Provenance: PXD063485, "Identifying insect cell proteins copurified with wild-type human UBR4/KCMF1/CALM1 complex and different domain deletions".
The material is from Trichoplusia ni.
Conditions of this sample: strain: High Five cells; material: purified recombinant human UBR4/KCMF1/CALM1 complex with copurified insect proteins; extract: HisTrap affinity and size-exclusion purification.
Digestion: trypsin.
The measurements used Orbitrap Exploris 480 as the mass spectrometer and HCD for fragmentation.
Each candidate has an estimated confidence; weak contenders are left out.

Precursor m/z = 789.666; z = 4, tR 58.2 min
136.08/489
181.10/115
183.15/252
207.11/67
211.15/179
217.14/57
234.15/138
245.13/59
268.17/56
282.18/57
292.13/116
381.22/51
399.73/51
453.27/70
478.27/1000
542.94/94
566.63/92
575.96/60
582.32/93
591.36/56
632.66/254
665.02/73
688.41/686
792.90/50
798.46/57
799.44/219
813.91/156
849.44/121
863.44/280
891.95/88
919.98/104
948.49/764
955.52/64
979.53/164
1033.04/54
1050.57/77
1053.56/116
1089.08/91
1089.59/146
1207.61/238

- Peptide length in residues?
  Its length is 29 residues.

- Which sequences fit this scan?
  1. LPIEEPYLHDPHAGGVLGPLAYQPIPFSK 0.99

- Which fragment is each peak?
  234.15 -> y2, 381.22 -> y3, 478.27 -> y4, 591.36 -> y5, 688.41 -> y6, 979.53 -> y8, 1050.57 -> y9, 211.15 -> b2, 453.27 -> b4, 582.32 -> b5, 955.52 -> b8, 1207.61 -> b10, 813.91 -> b15^2+, 542.94 -> b15^3+, 863.44 -> b16^2+, 575.96 -> b16^3+, 919.98 -> b17^2+, 948.49 -> b18^2+, 632.66 -> b18^3+, 665.02 -> b19^3+, 1053.56 -> b20^2+, 1089.08 -> b21^2+, 798.46 -> y7-H2O, 799.44 -> y7-NH3, 399.73 -> y7-H2O^2+, 183.15 -> a2, 217.14 -> int(PF-CO), 245.13 -> int(PF), 268.17 -> int(LGP), 282.18 -> int(PLA), 292.13 -> int(YQ), 136.08 -> imm. Y, 1089.59 -> b21^2+ isotope

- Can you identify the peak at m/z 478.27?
  The peak at m/z 478.27 is the ion y4, which here means the last 4 residues (PFSK), charge 1+.

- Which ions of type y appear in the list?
  y2, y3, y4, y5, y6, y8 and y9.

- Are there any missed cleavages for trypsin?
  Missed sites: 0.